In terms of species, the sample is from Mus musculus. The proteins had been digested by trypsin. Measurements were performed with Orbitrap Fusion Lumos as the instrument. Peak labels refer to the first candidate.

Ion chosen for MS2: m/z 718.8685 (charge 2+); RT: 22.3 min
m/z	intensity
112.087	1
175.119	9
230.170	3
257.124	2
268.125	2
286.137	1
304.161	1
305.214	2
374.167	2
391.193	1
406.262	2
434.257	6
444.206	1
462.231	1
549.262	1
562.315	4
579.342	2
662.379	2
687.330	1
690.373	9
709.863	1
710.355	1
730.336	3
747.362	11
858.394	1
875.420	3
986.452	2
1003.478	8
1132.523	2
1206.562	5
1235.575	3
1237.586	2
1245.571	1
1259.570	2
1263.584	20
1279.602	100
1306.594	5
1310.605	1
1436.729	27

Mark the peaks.
m/z 175.119: y1
m/z 304.161: y2
m/z 391.193: y3
m/z 462.231: y4
m/z 549.262: y5
m/z 747.362: y7
m/z 875.420: y8
m/z 1003.478: y9
m/z 434.257: b1
m/z 562.315: b2
m/z 690.373: b3
m/z 374.167: y3-NH3
m/z 730.336: y7-NH3
m/z 858.394: y8-NH3
m/z 986.452: y9-NH3
m/z 406.262: a1
m/z 662.379: a3
m/z 709.863: precursor-H2O²⁺
m/z 710.355: precursor-NH3²⁺
m/z 1436.729: precursor
m/z 286.137: internal PTS
m/z 444.206: internal PTSAS
m/z 112.087: immonium R-NH3
m/z 305.214: whole tag

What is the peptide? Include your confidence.
[TMTpro]-EQQPTSASER
Reliability: 0.99

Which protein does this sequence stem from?
Nucleoprotein TPR (Tpr, F6ZDS4), residues 2124 to 2133.